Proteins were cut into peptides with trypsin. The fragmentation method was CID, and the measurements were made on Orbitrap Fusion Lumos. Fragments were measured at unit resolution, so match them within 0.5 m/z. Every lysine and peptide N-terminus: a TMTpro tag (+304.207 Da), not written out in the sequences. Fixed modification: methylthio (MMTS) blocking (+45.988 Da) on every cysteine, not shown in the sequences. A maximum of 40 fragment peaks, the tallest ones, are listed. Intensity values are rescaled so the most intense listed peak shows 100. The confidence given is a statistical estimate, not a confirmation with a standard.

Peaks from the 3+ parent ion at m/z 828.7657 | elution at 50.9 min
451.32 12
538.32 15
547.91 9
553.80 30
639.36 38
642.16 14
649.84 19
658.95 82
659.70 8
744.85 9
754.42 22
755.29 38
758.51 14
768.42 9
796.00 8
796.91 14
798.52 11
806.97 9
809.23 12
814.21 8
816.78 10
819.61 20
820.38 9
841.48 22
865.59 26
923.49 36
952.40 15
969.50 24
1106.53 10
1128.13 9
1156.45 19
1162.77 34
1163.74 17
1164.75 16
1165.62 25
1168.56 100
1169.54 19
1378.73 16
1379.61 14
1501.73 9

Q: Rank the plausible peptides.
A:
- SSYLPNSDPLHQSDTSK, probability 99%

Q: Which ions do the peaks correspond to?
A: 451.32: y1 | 538.32: y2 | 553.80: y7²⁺ | 639.36: y3 | 649.84: y9-H2O²⁺ | 658.95: y9²⁺ | 754.42: y4 | 755.29: b4 | 758.51: b11²⁺ | 814.21: b12-NH3²⁺ | 816.78: y12²⁺ | 841.48: y5 | 865.59: y13²⁺ | 923.49: b14²⁺ | 952.40: y6-NH3 | 969.50: y6 | 1106.53: y7 | 1168.56: b8 | 1169.54: b8+i | 1378.73: b10 | 1379.61: b10+i | 1501.73: y11-NH3

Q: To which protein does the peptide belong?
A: Ankyrin repeat domain-containing protein 17 (ANKRD17, O75179), residues 2288 to 2304.

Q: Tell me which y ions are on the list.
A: y1, y2, y3, y4, y5, y6, y7, y9, y12 and y13.

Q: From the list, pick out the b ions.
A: b4, b8, b10, b11 and b14.

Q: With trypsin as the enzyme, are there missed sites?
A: Count: 0.